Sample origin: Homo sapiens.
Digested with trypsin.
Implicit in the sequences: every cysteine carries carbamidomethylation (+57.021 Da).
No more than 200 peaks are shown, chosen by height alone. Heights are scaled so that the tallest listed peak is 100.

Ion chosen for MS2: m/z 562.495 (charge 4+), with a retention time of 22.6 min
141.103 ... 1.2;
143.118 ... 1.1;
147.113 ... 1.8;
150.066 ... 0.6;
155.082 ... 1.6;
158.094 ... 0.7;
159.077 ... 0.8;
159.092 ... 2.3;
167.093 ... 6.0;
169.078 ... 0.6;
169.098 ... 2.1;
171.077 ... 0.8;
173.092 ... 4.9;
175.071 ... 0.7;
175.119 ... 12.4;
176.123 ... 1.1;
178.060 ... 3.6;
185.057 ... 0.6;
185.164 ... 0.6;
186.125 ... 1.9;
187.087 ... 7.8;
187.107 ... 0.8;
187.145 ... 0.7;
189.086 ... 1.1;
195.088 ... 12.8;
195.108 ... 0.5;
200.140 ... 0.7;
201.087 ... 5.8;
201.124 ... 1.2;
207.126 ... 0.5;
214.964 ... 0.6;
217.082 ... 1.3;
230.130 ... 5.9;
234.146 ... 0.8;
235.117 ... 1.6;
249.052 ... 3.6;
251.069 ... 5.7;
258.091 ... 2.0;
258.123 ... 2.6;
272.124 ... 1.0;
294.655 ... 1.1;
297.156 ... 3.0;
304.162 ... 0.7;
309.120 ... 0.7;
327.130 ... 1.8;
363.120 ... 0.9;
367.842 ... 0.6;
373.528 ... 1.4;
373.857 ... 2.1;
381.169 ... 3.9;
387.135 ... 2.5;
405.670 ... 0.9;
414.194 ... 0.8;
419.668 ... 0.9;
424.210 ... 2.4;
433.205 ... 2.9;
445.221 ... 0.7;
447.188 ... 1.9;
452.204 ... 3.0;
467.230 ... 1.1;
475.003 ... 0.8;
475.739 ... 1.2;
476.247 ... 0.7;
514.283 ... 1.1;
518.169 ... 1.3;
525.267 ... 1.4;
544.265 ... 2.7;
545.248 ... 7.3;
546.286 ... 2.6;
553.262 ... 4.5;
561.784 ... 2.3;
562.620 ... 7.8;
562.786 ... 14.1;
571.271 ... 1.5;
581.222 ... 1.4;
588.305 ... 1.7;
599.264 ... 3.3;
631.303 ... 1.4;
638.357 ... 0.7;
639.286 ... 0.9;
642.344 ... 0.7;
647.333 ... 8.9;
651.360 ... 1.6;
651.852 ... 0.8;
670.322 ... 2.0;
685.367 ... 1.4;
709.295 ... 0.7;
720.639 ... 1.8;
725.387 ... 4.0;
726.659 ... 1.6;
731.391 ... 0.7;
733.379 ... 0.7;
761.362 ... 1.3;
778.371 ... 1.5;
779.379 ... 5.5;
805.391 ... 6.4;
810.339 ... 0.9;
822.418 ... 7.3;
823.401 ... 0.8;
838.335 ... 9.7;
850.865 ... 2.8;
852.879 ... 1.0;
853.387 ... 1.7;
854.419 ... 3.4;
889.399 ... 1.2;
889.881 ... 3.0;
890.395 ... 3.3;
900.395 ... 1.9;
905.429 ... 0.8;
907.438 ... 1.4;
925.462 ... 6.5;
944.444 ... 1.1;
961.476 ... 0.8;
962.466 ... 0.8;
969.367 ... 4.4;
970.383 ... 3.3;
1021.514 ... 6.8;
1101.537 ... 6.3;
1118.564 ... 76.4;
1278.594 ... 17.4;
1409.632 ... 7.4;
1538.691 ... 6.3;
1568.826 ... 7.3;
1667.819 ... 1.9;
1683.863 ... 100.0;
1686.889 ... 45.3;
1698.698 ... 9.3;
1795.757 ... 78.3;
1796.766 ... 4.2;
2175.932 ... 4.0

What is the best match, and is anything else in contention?
AWGHPCEMCPAQPHPCRR, 0.99

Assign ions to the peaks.
internal PA-CO (141.103) | y1-NH3 (158.094) | immonium W (159.092) | internal GH-CO (167.093) | internal PA (169.098) | y1 (175.119) | y1 iso1 (176.123) | internal GH (195.088) | internal HP-CO (207.126) | a2 (230.130) | internal HP (235.117) | internal PC (258.091) | b2 (258.123) | y4++ (294.655) | internal PAQ (297.156) | y9+++ (373.528) | internal WGH (381.169) | internal PCE (387.135) | internal PCR (414.194) | b7++ (419.668) | a4 (424.210) | b4 (452.204) | y7-NH3++ (467.230) | y7++ (475.739) | y4-NH3 (571.271) | y4 (588.305) | y14+++ (599.264) | b6 (709.295) | y6-NH3 (805.391) | a7 (810.339) | y6 (822.418) | b7 (838.335) | y14-NH3++ (889.881) | b8 (969.367) | y8 (1021.514) | y9-NH3 (1101.537) | y9 (1118.564) | y10 (1278.594) | y11 (1409.632) | y12 (1538.691) | y13 (1698.698) | y14 (1795.757) | y14 iso1 (1796.766) | y17 (2175.932)
Probable co-eluting peptide: AEAESLYQSK, 2+, precursor 563.27. Ions: y1 (147.113) | b2 (201.087) | y2 (234.146) | b3 (272.124) | y4 (525.267) | y6 (725.387) | y8 (925.462)